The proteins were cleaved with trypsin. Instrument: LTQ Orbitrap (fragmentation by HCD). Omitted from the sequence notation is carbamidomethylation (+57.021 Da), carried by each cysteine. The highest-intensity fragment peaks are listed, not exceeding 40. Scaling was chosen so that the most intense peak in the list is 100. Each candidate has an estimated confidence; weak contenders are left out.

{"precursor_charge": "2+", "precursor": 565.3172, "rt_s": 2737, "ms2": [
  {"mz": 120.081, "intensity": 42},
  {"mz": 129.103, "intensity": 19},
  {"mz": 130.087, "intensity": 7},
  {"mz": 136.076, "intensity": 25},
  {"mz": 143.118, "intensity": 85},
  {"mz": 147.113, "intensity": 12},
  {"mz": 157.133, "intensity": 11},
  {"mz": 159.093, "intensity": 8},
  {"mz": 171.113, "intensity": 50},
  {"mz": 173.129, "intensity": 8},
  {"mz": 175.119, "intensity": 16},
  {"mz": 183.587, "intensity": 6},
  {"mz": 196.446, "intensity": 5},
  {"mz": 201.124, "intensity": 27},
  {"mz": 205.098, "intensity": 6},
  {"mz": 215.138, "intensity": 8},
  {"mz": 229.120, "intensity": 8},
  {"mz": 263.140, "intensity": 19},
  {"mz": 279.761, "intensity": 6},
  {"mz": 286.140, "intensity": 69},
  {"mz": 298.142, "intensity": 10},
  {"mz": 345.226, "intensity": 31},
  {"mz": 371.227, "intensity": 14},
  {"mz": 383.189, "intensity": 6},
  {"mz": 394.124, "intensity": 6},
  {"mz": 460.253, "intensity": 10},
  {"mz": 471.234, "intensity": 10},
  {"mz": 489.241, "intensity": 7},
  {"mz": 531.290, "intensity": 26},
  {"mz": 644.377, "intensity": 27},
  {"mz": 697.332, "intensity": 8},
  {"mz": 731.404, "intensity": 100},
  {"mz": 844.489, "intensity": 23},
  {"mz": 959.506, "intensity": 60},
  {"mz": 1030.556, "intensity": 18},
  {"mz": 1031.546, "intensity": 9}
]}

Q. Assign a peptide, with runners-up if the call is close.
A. VADISLADLGR (very high)

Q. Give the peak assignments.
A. 731.404: y7, 143.118: a2, 286.140: b3, 959.506: y9, 171.113: b2, 345.226: y3, 201.124: internal IS, 644.377: y6, 531.290: y5, 844.489: y8, 1030.556: y10, 175.119: y1, 460.253: y4, 173.129: internal IS-CO, 229.120: internal DI